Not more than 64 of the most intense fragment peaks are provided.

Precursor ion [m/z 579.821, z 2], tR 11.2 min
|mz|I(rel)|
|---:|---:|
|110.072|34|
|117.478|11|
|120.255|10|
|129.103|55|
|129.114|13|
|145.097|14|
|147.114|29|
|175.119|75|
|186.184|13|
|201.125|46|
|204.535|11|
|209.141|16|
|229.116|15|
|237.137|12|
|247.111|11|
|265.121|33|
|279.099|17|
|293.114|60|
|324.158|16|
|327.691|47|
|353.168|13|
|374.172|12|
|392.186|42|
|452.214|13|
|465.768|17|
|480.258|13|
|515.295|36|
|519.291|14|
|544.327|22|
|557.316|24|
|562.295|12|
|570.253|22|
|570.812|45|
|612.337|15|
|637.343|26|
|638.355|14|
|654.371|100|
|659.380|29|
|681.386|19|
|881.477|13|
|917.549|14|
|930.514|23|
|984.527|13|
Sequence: EYVIPPERR - near certain
Molecular formula: C52H83N15O15 | Intensity explained: 51% | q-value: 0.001 | Source protein: RNA polymerase sigma factor SigI (sigI, A0A8S0XUT5) | Species: Acididesulfobacillus acetoxydans | Measured neutral mass: 1157.627 Da
Labelled peaks:
ion	m/z
y5	654.371
y1	175.119
b2	293.114
y5²⁺	327.691
parent-H2O²⁺	570.812
b3	392.186
y8²⁺	515.295
a2	265.121
y5-NH3	637.343
y4	557.316
internal PPE	324.158
b8	984.527
internal PPER	480.258
Imm-R	129.114
b3-H2O	374.172

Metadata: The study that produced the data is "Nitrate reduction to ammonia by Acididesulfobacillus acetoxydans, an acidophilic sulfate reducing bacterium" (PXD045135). The biological material was derived from Acididesulfobacillus acetoxydans. Cleaved with trypsin. Spectra were recorded on Orbitrap Exploris 480 using HCD fragmentation.